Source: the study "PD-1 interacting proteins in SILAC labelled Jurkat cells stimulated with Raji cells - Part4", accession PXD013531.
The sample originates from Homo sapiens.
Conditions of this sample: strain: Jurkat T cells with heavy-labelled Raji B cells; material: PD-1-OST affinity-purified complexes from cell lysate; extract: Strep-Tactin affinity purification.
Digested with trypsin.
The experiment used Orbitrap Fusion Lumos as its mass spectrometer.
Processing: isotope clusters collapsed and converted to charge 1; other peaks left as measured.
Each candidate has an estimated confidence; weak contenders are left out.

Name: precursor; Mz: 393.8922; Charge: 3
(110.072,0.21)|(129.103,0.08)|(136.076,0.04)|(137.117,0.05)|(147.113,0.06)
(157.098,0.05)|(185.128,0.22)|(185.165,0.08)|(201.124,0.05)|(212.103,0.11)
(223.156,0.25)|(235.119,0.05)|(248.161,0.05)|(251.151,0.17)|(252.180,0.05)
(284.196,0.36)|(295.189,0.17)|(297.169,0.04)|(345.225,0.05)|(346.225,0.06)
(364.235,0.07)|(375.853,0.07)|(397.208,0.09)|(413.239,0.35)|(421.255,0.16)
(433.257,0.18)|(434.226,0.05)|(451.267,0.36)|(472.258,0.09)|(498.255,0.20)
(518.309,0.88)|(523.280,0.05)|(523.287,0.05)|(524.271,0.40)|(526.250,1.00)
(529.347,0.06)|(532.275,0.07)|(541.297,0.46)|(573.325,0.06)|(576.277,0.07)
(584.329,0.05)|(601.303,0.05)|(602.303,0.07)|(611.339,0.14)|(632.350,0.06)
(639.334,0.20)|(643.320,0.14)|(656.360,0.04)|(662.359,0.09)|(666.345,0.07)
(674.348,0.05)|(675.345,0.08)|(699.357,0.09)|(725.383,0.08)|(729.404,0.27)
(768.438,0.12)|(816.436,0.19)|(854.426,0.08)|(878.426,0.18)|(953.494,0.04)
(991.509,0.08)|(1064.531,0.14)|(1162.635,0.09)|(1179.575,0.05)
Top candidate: HIISPNPHVR(+10)
Confidence in the match: 0.99
Also possible: none in contention
Mods: a heavy SILAC label on R10
Calculated monoisotopic mass: 1178.6548 Da
Error: -0.0 ppm
Share of listed intensity explained: 38%
From protein: Proteasome adapter and scaffold protein ECM29 (ECPAS, Q5VYK3)
Organism: Homo sapiens
Stretches of unproven order: H1-I2
Identified fragments:
ion	m/z
imm. H	110.072
y1	185.128
a2	223.156
b2	251.151
y2	284.196
b3-H2O	346.225
b3	364.235
y3	421.255
b4-H2O	433.257
b4	451.267
y4	518.309
y5	632.350
b6	662.359
y6	729.404
y7	816.436